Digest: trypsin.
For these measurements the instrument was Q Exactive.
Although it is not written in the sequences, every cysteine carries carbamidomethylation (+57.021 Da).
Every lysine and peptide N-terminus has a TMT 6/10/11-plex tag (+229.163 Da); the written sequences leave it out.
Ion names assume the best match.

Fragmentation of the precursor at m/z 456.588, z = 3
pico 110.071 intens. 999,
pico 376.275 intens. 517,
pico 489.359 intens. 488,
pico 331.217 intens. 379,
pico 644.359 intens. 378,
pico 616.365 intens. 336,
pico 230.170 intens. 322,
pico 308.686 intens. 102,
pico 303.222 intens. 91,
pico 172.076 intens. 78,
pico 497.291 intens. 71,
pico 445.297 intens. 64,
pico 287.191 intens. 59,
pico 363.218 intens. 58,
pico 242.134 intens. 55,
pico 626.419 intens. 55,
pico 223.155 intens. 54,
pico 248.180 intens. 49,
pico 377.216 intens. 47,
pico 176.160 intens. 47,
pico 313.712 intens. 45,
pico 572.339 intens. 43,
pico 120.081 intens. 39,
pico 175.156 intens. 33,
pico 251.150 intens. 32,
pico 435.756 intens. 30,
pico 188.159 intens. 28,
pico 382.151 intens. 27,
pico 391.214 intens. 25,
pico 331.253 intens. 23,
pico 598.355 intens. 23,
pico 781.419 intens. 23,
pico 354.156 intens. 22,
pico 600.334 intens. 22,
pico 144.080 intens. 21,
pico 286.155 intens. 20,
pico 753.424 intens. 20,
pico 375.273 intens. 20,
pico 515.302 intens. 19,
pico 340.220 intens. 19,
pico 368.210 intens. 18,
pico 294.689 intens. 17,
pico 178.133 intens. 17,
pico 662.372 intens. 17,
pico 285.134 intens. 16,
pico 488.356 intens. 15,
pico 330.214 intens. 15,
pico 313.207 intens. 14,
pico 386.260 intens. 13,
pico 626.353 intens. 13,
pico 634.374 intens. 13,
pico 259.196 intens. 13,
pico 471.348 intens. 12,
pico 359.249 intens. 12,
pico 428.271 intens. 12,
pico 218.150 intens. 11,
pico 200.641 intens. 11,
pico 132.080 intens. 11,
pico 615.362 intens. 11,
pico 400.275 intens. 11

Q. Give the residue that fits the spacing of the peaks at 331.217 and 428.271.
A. The residue mass of proline (P) is 97.053, which matches the gap of 97.054.

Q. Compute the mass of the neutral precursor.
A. Neutral mass: 1366.742 Da; formula: (m/z − 1.00728) × 3.

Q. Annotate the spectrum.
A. 110.071 = immonium H, 120.081 = immonium F, 223.155 = HI-CO internal, 230.170 = tag ion, 251.150 = HI internal, 285.134 = FH internal, 303.222 = a1, 313.712 = y3 2+, 331.217 = b1, 359.249 = y1-NH3, 376.275 = y1, 391.214 = b5-H3PO4 2+, 400.275 = a2, 428.271 = b2, 471.348 = y2-H2O, 489.359 = y2, 497.291 = b3-H3PO4, 626.419 = y3, 644.359 = b4-H3PO4, 781.419 = b5-H3PO4

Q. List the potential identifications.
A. TPS[Phospho]FHIK - very high, 99%